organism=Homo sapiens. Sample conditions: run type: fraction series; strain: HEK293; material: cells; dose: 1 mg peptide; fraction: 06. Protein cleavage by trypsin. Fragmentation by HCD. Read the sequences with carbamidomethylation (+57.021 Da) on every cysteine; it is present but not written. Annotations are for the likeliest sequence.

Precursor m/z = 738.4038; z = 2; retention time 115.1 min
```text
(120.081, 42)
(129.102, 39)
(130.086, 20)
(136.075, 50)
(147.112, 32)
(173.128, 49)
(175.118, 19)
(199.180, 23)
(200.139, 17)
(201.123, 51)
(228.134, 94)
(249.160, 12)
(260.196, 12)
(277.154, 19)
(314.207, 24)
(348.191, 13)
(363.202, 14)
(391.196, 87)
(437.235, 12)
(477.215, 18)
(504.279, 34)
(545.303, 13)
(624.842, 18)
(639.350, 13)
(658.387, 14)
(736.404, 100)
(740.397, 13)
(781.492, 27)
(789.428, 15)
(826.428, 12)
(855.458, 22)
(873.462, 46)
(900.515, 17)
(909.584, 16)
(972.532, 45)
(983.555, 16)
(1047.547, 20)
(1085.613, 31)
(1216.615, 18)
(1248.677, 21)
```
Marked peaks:
y1 +K: 147.112
y2 +I: 260.196
y5 +TMF: 639.350
y6 +P: 736.404
y7 +H: 873.462
y7^2: 437.235
y8 +V: 972.532
y9 +I: 1085.613
y10 +Y: 1248.677
y10^2: 624.842
b2 +(carb)-AL: 228.134
b3 +Y: 391.196
b4 +I: 504.279
b10: 1216.615
y1-H2O: 129.102
y1-NH3: 130.086
y7-H2O: 855.458
a2: 200.139
a3: 363.202
LY-CO internal: 249.160
LY internal: 277.154
PTMF internal: 477.215
Imm-F: 120.081
Imm-Y: 136.075
Sequences that fit:
1. (carb)-ALYIVHPTMFIK - 0.99
Modified residues: carbamylation on the N-terminus; Calculated mass: 1474.8006 Da; Mass error: -5.1 ppm; Intensity explained: 70%; Bonds covered: 8 of 11; Protein match: Rho GTPase-activating protein 1 (ARHGAP1, Q07960); Order not fixed by the main ion series: A1-L2, T8-F10